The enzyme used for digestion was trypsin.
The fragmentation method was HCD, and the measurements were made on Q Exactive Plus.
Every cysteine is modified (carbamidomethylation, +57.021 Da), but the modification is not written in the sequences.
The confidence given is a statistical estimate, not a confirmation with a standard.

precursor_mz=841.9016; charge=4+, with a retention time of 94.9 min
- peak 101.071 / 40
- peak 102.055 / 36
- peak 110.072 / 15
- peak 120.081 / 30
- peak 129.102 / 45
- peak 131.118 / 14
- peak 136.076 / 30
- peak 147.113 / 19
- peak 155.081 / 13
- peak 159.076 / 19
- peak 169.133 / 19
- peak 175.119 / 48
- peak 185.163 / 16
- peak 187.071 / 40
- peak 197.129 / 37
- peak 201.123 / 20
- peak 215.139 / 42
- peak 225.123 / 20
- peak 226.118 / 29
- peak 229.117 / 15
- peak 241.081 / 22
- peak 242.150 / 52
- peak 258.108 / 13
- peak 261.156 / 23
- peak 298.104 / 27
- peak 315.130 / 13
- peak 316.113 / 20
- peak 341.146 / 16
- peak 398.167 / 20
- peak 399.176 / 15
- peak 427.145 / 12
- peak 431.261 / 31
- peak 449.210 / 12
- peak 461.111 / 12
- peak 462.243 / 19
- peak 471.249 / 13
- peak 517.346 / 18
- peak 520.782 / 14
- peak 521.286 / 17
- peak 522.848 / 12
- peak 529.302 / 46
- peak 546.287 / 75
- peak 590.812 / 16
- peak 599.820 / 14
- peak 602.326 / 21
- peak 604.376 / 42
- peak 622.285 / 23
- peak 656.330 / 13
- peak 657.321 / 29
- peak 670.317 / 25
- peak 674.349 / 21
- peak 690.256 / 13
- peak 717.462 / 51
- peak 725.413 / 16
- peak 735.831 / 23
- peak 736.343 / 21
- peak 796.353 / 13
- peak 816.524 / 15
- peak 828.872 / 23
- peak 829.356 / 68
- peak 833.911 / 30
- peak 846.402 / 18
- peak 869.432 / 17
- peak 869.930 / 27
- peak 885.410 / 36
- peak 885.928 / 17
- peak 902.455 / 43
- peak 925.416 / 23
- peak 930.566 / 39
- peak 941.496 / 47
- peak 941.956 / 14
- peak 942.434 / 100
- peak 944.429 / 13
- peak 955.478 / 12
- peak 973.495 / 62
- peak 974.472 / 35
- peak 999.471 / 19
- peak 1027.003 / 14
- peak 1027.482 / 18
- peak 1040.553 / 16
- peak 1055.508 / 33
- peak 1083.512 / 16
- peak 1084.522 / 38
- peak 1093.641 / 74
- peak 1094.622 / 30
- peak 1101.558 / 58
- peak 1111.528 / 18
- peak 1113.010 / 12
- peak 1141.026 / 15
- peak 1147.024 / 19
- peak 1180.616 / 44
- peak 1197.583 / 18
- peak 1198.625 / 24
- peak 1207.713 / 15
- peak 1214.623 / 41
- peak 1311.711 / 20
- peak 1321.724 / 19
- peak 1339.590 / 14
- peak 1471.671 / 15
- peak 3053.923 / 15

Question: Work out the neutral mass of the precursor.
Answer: Neutral mass = 4 × (m/z − 1.00728) = 3363.577 Da.

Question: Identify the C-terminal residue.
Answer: R (arginine).

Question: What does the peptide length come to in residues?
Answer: Residues: 29.

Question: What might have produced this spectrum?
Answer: FNHSVEDLLQEGEEADDDDIYNVLSTLKR, confident

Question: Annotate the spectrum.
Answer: 942.434 = b8, 1093.641 = y9, 829.356 = b7, 717.462 = y6, 175.119 = y1, 604.376 = y5, 101.071 = immonium Q, 930.566 = y8, 102.055 = immonium E, 1055.508 = b9, 833.911 = y14²⁺, 136.076 = immonium Y, 120.081 = immonium F, 869.930 = y15²⁺ iso1, 298.104 = internal-EGE-H2O, 925.416 = b8-NH3, 316.113 = internal-EGE, 1147.024 = y20-NH3²⁺, 1321.724 = y11, 517.346 = y4, 869.432 = y15²⁺, 816.524 = y7, 110.072 = immonium H, 399.176 = b3, 1027.003 = y18²⁺, 315.130 = internal-QEG, 461.111 = internal-DDDD

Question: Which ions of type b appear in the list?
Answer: b3, b7, b8 and b9.

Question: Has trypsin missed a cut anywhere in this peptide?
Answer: missed=1; after K28.

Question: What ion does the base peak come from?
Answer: Peak m/z 942.434 -> b8: the first 8 residues (FNHSVEDL), charge 1+.

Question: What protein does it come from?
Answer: Cohesin subunit SA-1 (STAG1, Q8WVM7), residues 669 to 697.